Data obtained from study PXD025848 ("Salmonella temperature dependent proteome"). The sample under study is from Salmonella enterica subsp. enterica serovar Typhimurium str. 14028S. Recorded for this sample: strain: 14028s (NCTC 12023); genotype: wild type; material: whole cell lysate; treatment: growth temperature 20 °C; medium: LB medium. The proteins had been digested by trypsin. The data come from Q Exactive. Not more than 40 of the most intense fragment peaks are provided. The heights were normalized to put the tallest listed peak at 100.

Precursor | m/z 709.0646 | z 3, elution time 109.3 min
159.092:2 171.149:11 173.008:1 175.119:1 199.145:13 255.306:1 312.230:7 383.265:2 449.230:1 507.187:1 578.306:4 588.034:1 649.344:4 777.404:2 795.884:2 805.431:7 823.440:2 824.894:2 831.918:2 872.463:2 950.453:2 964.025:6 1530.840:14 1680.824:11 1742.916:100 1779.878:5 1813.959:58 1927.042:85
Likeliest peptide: VVIAPDDERVLLGVAGFQAR
Conf.: good
Also possible: none found
Backbone bonds with an ion: 9 of 19
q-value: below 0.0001
Observed mass: 2124.172 Da
Order not fixed by the main ion series: D7-L12, G13-V14, G16-A19
Marked peaks:
159.092 2 unassigned
171.149 11 a2
173.008 1 unassigned
175.119 1 y1
199.145 13 b2
255.306 1 unassigned
312.230 7 b3
383.265 2 b4
449.230 1 unassigned
507.187 1 unassigned
578.306 4 y5
588.034 1 unassigned
649.344 4 y6
777.404 2 unassigned
795.884 2 unassigned
805.431 7 y8
823.440 2 y15^2+
824.894 2 unassigned
831.918 2 unassigned
872.463 2 unassigned
950.453 2 unassigned
964.025 6 y18^2+
1530.840 14 y14
1680.824 11 unassigned
1742.916 100 y16
1779.878 5 unassigned
1813.959 58 y17
1927.042 85 y18